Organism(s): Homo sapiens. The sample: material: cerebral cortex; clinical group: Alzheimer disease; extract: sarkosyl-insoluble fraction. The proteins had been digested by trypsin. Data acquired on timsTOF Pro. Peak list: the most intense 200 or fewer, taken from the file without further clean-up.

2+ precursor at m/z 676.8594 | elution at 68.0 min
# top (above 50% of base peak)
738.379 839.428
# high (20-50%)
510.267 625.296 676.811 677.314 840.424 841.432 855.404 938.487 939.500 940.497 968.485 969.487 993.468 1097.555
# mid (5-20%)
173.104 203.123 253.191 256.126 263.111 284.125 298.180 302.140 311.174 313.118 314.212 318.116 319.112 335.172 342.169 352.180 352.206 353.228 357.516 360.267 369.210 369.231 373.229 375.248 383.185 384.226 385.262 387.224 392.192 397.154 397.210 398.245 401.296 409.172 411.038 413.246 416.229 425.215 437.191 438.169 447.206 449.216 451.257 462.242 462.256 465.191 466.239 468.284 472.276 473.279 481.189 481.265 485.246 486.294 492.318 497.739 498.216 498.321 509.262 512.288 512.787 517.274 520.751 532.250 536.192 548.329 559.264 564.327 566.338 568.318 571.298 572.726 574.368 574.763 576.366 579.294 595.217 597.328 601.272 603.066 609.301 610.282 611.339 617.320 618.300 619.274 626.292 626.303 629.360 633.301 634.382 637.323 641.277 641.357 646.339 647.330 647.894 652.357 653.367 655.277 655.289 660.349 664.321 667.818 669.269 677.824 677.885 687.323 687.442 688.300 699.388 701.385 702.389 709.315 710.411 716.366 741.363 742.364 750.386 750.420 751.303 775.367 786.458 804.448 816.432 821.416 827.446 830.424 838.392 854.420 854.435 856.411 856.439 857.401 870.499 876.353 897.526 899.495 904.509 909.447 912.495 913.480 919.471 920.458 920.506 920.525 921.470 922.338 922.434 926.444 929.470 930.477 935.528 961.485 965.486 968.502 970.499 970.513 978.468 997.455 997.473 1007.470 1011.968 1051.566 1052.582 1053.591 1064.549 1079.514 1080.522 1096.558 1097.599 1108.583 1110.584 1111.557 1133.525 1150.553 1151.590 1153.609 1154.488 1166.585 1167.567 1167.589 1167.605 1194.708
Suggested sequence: AETLVTLDFTSR - firm, 99%
Mods: none | Theoretical neutral mass: 1351.6983 Da | Intensity explained: 14% | From protein: Lethal(2) giant larvae protein homolog 1 (LLGL1, Q15334) | Protein positions: 328-339
Assignments: 839.428 [y7] | 738.379 [y6] | 510.267 [y4] | 625.296 [y5] | 938.487 [y8] | 284.125 [b3-H2O] | 397.210 [b4-H2O] | 710.411 [b7-H2O] | 1051.566 [y9] | 921.470 [y8-NH3] | 302.140 [b3] | 597.328 [b6-H2O] | 821.416 [y7-H2O] | 626.303 [y5 iso1]